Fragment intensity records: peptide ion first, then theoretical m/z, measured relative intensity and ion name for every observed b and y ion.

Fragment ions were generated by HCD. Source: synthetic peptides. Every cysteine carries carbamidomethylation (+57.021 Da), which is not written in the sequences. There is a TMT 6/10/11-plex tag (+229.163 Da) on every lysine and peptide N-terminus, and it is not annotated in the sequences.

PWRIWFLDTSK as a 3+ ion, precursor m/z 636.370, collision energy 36
m/z 335.205; int 18; annotation b3++ / m/z 376.276; int 29; annotation y1 / m/z 463.308; int 36; annotation y2 / m/z 484.787; int 12; annotation b5++ / m/z 513.302; int 5; annotation b2 /
m/z 558.321; int 21; annotation b6++ / m/z 564.355; int 86; annotation y3 / m/z 614.863; int 17; annotation b7++ / m/z 672.377; int 100; annotation b8++ / m/z 679.382; int 55; annotation y4 /
m/z 722.901; int 4; annotation b9++ / m/z 782.487; int 5; annotation b4 / m/z 790.943; int 4; annotation y10++ / m/z 792.466; int 35; annotation y5 / m/z 939.535; int 18; annotation y6 /
m/z 968.567; int 4; annotation b5 / m/z 1115.635; int 10; annotation b6 / m/z 1125.614; int 9; annotation y7 / m/z 1228.719; int 4; annotation b7 / m/z 1238.698; int 5; annotation y8 /
m/z 1343.746; int 8; annotation b8 / m/z 1444.794; int 3; annotation b9

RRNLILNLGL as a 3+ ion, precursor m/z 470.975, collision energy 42
m/z 132.102; int 38; annotation y1 / m/z 189.123; int 22; annotation y2 / m/z 271.690; int 3; annotation b2++ / m/z 328.711; int 12; annotation b3++ / m/z 385.253; int 17; annotation b4++ /
m/z 386.271; int 4; annotation b1 / m/z 441.795; int 29; annotation b5++ / m/z 498.337; int 27; annotation b6++ / m/z 542.372; int 5; annotation b2 / m/z 555.359; int 100; annotation b7++ /
m/z 611.901; int 2; annotation b8++ / m/z 640.412; int 3; annotation b9++ / m/z 882.583; int 2; annotation b5 / m/z 1109.710; int 2; annotation b7

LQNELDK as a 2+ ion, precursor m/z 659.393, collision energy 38
m/z 343.254; int 42; annotation b1 / m/z 376.276; int 100; annotation y1 / m/z 471.313; int 25; annotation b2 / m/z 491.303; int 21; annotation y2 / m/z 585.356; int 12; annotation b3 /
m/z 604.387; int 17; annotation y3 / m/z 714.398; int 24; annotation b4 / m/z 733.429; int 10; annotation y4 / m/z 827.482; int 6; annotation b5 / m/z 847.472; int 13; annotation y5 /
m/z 942.509; int 31; annotation b6 / m/z 975.531; int 11; annotation y6

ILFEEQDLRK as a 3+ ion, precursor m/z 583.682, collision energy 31
m/z 323.234; int 100; annotation y3++ / m/z 343.254; int 7; annotation b1 / m/z 376.276; int 8; annotation y1 / m/z 380.748; int 2; annotation y4++ / m/z 444.777; int 15; annotation y5++ /
m/z 456.338; int 6; annotation b2 / m/z 509.298; int 11; annotation y6++ / m/z 573.819; int 1; annotation y7++ / m/z 603.407; int 5; annotation b3 / m/z 647.354; int 6; annotation y8++ /
m/z 687.385; int 2; annotation b9++ / m/z 703.896; int 16; annotation y9++ / m/z 732.449; int 11; annotation b4 / m/z 861.492; int 9; annotation b5 / m/z 989.551; int 2; annotation b6 /
m/z 1104.578; int 37; annotation b7

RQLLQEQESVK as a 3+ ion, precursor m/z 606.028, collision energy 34
m/z 193.639; int 3; annotation b1++ / m/z 257.669; int 7; annotation b2++ / m/z 314.211; int 11; annotation b3++ / m/z 370.753; int 19; annotation b4++ / m/z 376.276; int 85; annotation y1 /
m/z 386.271; int 7; annotation b1 / m/z 434.782; int 49; annotation b5++ / m/z 475.344; int 34; annotation y2 / m/z 499.303; int 76; annotation b6++ / m/z 538.793; int 3; annotation y7++ /
m/z 562.376; int 100; annotation y3 / m/z 563.333; int 73; annotation b7++ / m/z 627.414; int 5; annotation b3 / m/z 627.854; int 87; annotation b8++ / m/z 671.370; int 35; annotation b9++ /
m/z 691.419; int 60; annotation y4 / m/z 720.904; int 14; annotation b10++ / m/z 740.498; int 13; annotation b4 / m/z 819.477; int 28; annotation y5 / m/z 868.557; int 8; annotation b5 /
m/z 948.520; int 17; annotation y6 / m/z 997.599; int 10; annotation b6 / m/z 1076.578; int 2; annotation y7 / m/z 1341.732; int 3; annotation b9

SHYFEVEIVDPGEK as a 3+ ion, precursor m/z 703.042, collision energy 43
m/z 227.634; int 5; annotation b2++ / m/z 309.166; int 38; annotation b3++ / m/z 317.202; int 10; annotation b1 / m/z 330.200; int 12; annotation y4++ / m/z 376.276; int 30; annotation y1 /
m/z 382.700; int 35; annotation b4++ / m/z 447.221; int 100; annotation b5++ / m/z 454.261; int 73; annotation b2 / m/z 496.756; int 16; annotation b6++ / m/z 505.318; int 12; annotation y2 /
m/z 561.277; int 8; annotation b7++ / m/z 562.340; int 33; annotation y3 / m/z 617.324; int 43; annotation b3 / m/z 659.393; int 88; annotation y4 / m/z 764.393; int 14; annotation b4 /
m/z 774.419; int 7; annotation y5 / m/z 873.488; int 2; annotation y6 / m/z 893.435; int 25; annotation b5 / m/z 992.504; int 5; annotation b6 / m/z 1121.547; int 8; annotation b7

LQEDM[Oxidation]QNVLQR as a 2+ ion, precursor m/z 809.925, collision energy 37
m/z 175.119; int 86; annotation y1 / m/z 303.178; int 15; annotation y2 / m/z 343.254; int 85; annotation b1 / m/z 416.262; int 19; annotation y3 / m/z 471.313; int 46; annotation b2 /
m/z 515.330; int 12; annotation y4 / m/z 600.355; int 30; annotation b3 / m/z 629.373; int 14; annotation y5 / m/z 715.382; int 100; annotation b4 / m/z 757.432; int 20; annotation y6 /
m/z 862.418; int 6; annotation b5 / m/z 904.467; int 6; annotation y7 / m/z 990.476; int 3; annotation b6 / m/z 1019.494; int 2; annotation y8 / m/z 1104.519; int 6; annotation b7 /
m/z 1148.536; int 2; annotation y9 / m/z 1203.588; int 3; annotation b8 / m/z 1276.595; int 2; annotation y10 / m/z 1316.672; int 2; annotation b9 / m/z 1444.730; int 1; annotation b10

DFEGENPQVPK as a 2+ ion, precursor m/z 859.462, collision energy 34
m/z 345.197; int 13; annotation b1 / m/z 376.276; int 6; annotation y1 / m/z 473.328; int 100; annotation y2 / m/z 492.266; int 6; annotation b2 / m/z 572.397; int 8; annotation y3 /
m/z 621.308; int 13; annotation b3 / m/z 678.330; int 5; annotation b4 / m/z 700.456; int 1; annotation y4 / m/z 797.508; int 17; annotation y5 / m/z 807.372; int 17; annotation b5 /
m/z 911.551; int 4; annotation y6 / m/z 921.415; int 29; annotation b6 / m/z 1018.468; int 2; annotation b7 / m/z 1097.615; int 2; annotation y8 / m/z 1146.526; int 12; annotation b8 /
m/z 1245.595; int 9; annotation b9

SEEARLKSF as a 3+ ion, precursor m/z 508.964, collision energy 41
m/z 166.086; int 13; annotation y1 / m/z 253.118; int 11; annotation y2 / m/z 317.202; int 14; annotation b1 / m/z 401.716; int 15; annotation b5++ / m/z 446.245; int 58; annotation b2 /
m/z 475.803; int 61; annotation y6++ / m/z 540.324; int 11; annotation y7++ / m/z 575.287; int 100; annotation b3 / m/z 610.376; int 47; annotation y3 / m/z 646.325; int 25; annotation b4 /
m/z 723.460; int 33; annotation y4 / m/z 915.510; int 17; annotation b6

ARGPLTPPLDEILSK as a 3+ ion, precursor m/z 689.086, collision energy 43
m/z 229.158; int 5; annotation b2++ / m/z 257.669; int 7; annotation b3++ / m/z 301.207; int 5; annotation b1 / m/z 306.195; int 8; annotation b4++ / m/z 362.737; int 12; annotation b5++ /
m/z 376.276; int 45; annotation y1 / m/z 413.261; int 25; annotation b6++ / m/z 457.308; int 11; annotation b2 / m/z 461.787; int 24; annotation b7++ / m/z 463.308; int 100; annotation y2 /
m/z 510.314; int 21; annotation b8++ / m/z 514.330; int 3; annotation b3 / m/z 566.856; int 7; annotation b9++ / m/z 572.345; int 1; annotation y8++ / m/z 576.392; int 63; annotation y3 /
m/z 611.383; int 2; annotation b4 / m/z 620.871; int 8; annotation y9++ / m/z 624.369; int 52; annotation b10++ / m/z 688.890; int 22; annotation b11++ / m/z 689.476; int 9; annotation y4 /
m/z 724.467; int 5; annotation b5 / m/z 745.432; int 2; annotation b12++ / m/z 818.518; int 10; annotation y5 / m/z 825.514; int 12; annotation b6 / m/z 933.545; int 10; annotation y6 /
m/z 1046.630; int 4; annotation y7 / m/z 1143.682; int 5; annotation y8 / m/z 1240.735; int 1; annotation y9 / m/z 1247.731; int 7; annotation b10 / m/z 1376.774; int 2; annotation b11

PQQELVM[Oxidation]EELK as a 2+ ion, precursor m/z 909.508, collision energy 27
m/z 376.276; int 100; annotation y1 / m/z 455.282; int 33; annotation b2 / m/z 489.360; int 67; annotation y2 / m/z 618.402; int 33; annotation y3 / m/z 712.383; int 67; annotation b4 /
m/z 825.467; int 67; annotation b5 / m/z 924.535; int 67; annotation b6

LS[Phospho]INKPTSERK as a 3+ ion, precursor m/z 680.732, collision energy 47
m/z 266.692; int 15; annotation y2++ / m/z 331.213; int 4; annotation y3++ / m/z 343.254; int 68; annotation b1 / m/z 374.729; int 3; annotation y4++ / m/z 376.276; int 100; annotation y1 /
m/z 473.780; int 13; annotation y6++ / m/z 532.377; int 21; annotation y2 / m/z 652.409; int 6; annotation y7++ / m/z 661.419; int 5; annotation y3 / m/z 709.430; int 5; annotation y8++ /
m/z 748.451; int 8; annotation y4 / m/z 946.552; int 26; annotation y6

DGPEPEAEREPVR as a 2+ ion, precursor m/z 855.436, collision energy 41
m/z 175.119; int 99; annotation y1 / m/z 345.197; int 90; annotation b1 / m/z 371.240; int 71; annotation y3 / m/z 402.219; int 31; annotation b2 / m/z 428.735; int 11; annotation y7++ /
m/z 499.271; int 9; annotation b3 / m/z 500.283; int 33; annotation y4 / m/z 541.783; int 40; annotation y9++ / m/z 605.799; int 9; annotation b9++ / m/z 628.314; int 60; annotation b4 /
m/z 683.341; int 100; annotation y12++ / m/z 854.409; int 35; annotation b6 / m/z 856.464; int 9; annotation y7 / m/z 925.446; int 15; annotation b7 / m/z 1082.559; int 22; annotation y9 /
m/z 1210.590; int 10; annotation b9 / m/z 1365.676; int 18; annotation y12